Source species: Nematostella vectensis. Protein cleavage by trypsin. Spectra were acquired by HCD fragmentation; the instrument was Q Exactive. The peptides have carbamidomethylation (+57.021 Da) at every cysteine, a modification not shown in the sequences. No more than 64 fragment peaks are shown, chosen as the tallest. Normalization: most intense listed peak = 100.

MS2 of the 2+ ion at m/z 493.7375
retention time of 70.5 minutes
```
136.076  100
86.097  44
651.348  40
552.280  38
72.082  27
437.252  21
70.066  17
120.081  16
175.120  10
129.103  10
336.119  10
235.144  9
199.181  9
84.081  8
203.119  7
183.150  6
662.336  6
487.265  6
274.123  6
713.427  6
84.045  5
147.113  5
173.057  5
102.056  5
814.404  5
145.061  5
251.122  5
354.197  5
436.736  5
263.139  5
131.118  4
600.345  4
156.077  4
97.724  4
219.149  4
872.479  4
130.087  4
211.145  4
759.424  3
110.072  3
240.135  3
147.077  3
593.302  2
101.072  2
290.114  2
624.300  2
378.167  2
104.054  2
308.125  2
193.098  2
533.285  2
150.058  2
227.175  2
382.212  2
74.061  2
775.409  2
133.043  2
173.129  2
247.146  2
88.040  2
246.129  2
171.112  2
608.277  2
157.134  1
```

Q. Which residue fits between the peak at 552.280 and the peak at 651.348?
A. Difference 99.068, in line with valine (V) (residue mass 99.068).

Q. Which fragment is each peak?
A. y(1) +R at 175.120 | y(3) +YV at 437.252 | y(4) +D at 552.280 | y(5) +V at 651.348 | y(6) +Y at 814.404 | b(2) +DG at 173.057 | b(3) +Y at 336.119 | a(1) at 88.040 | a(2) at 145.061 | a(3) at 308.125 | int(YV-CO) at 235.144 | int(YV) at 263.139 | int(YVD) at 378.167 | imm(V) at 72.082 | imm(Y) at 136.076

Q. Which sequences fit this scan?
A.
  DGYVDYVR (very high)

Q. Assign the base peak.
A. What appears at m/z 136.076 is imm(Y), namely the immonium ion of tyrosine.

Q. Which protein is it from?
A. Glutamate dehydrogenase (NEMVEDRAFT_v1g169502, A7SE06), residues 422 to 429; it is shared, with other genes numbering 1.